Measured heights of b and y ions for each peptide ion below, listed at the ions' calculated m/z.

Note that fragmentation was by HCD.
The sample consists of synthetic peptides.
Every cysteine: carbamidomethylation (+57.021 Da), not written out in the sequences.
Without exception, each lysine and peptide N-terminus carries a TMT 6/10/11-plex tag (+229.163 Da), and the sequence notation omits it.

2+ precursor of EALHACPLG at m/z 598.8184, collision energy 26
picco 189.123 int. 20 y(2), picco 286.176 int. 719 y(3), picco 340.700 int. 140 b(4)(2+), picco 359.213 int. 10 b(1), picco 376.219 int. 170 b(5)(2+)
picco 430.250 int. 30 b(2), picco 446.207 int. 210 y(4), picco 456.234 int. 999 b(6)(2+), picco 504.760 int. 100 b(7)(2+), picco 517.244 int. 10 y(5)
picco 543.334 int. 130 b(3), picco 561.302 int. 480 b(8)(2+), picco 654.303 int. 20 y(6), picco 680.393 int. 220 b(4), picco 751.430 int. 270 b(5)
picco 767.387 int. 20 y(7), picco 911.461 int. 470 b(6)

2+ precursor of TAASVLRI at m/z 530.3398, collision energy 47
picco 132.102 int. 30 y(1), picco 288.203 int. 130 y(2), picco 331.218 int. 190 b(1), picco 401.287 int. 30 y(3), picco 402.255 int. 220 b(2)
picco 464.793 int. 40 b(7)(2+), picco 473.292 int. 490 b(3), picco 500.355 int. 20 y(4), picco 560.324 int. 999 b(4), picco 587.388 int. 40 y(5)
picco 658.425 int. 60 y(6), picco 659.393 int. 340 b(5), picco 729.462 int. 80 y(7), picco 772.477 int. 100 b(6)

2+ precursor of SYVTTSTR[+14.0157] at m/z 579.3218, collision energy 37
picco 189.135 int. 999 y(1), picco 290.182 int. 80 y(2), picco 317.202 int. 370 b(1), picco 377.214 int. 80 y(3), picco 478.262 int. 70 y(4)
picco 480.266 int. 350 b(2), picco 678.378 int. 220 y(6), picco 680.382 int. 330 b(4), picco 781.429 int. 230 b(5), picco 841.441 int. 220 y(7)
picco 868.461 int. 190 b(6), picco 969.509 int. 130 b(7)

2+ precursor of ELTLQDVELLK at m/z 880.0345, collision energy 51
picco 359.213 int. 999 b(1), picco 376.276 int. 180 y(1), picco 472.297 int. 380 b(2), picco 473.295 int. 160 y(6)(2+), picco 489.360 int. 60 y(2)
picco 573.345 int. 270 b(3), picco 602.444 int. 20 y(3), picco 686.429 int. 50 b(4), picco 814.487 int. 20 b(5), picco 929.514 int. 70 b(6)

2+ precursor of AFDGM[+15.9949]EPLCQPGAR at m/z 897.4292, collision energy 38
picco 175.119 int. 410 y(1), picco 246.156 int. 40 y(2), picco 301.207 int. 769 b(1), picco 303.178 int. 30 y(3), picco 400.230 int. 509 y(4)
picco 448.276 int. 260 b(2), picco 449.732 int. 10 y(8)(2+), picco 528.289 int. 120 y(5), picco 563.303 int. 999 b(3), picco 620.324 int. 170 b(4)
picco 688.320 int. 80 y(6), picco 767.360 int. 40 b(5), picco 801.404 int. 30 y(7), picco 898.456 int. 529 y(8), picco 1027.499 int. 90 y(9)
picco 1106.539 int. 20 b(8), picco 1231.556 int. 20 y(11), picco 1266.570 int. 10 b(9)

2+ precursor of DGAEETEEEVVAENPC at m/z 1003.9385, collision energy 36
picco 179.048 int. 220 y(1), picco 276.101 int. 999 y(2), picco 345.197 int. 70 b(1), picco 390.144 int. 70 y(3), picco 402.219 int. 10 b(2)
picco 473.256 int. 40 b(3), picco 602.298 int. 80 b(4), picco 731.341 int. 130 b(5), picco 788.361 int. 10 y(7), picco 832.389 int. 110 b(6)
picco 961.431 int. 150 b(7), picco 1090.474 int. 120 b(8), picco 1219.516 int. 230 b(9), picco 1318.585 int. 110 b(10), picco 1417.653 int. 50 b(11)
picco 1488.690 int. 10 b(12)